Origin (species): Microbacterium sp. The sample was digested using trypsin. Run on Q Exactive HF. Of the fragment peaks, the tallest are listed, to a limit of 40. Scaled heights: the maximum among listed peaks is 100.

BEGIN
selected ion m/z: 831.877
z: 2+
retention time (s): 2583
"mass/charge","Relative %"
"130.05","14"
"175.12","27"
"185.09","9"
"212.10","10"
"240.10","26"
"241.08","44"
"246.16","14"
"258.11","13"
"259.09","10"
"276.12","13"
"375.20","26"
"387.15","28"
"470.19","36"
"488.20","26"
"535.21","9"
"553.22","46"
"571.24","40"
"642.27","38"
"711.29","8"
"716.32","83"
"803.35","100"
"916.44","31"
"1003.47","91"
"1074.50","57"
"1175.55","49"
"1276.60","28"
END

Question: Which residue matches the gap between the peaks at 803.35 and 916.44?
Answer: Subtraction gives 113.09, which matches the residue mass of leucine or isoleucine (L/I) (113.08).

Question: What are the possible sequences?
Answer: [+42.0106]-SEQTTASLSPEDEAR [99%]

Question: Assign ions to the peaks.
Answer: 803.35 (y7+), 1003.47 (y9+), 716.32 (y6+), 1074.50 (y10+), 1175.55 (y11+), 241.08 (b2-H2O+), 571.24 (b5-H2O+), 642.27 (b6-H2O+), 470.19 (b4-H2O+), 916.44 (y8+), 387.15 (b3+), 1276.60 (y12+), 175.12 (y1+), 488.20 (b4+), 240.10 (internal EQ-H2O), 375.20 (y3+), 246.16 (y2+), 130.05 (b1+), 258.11 (internal EQ), 259.09 (b2+), 185.09 (internal SP)

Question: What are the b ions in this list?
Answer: b1, b2, b3 and b4.

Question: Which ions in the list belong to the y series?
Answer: y1, y2, y3, y6, y7, y8, y9, y10, y11 and y12.

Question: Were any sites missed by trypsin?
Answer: The peptide contains none.

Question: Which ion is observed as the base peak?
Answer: The signal at m/z 803.35 is annotated y7+: the last 7 residues (SPEDEAR), charge 1+.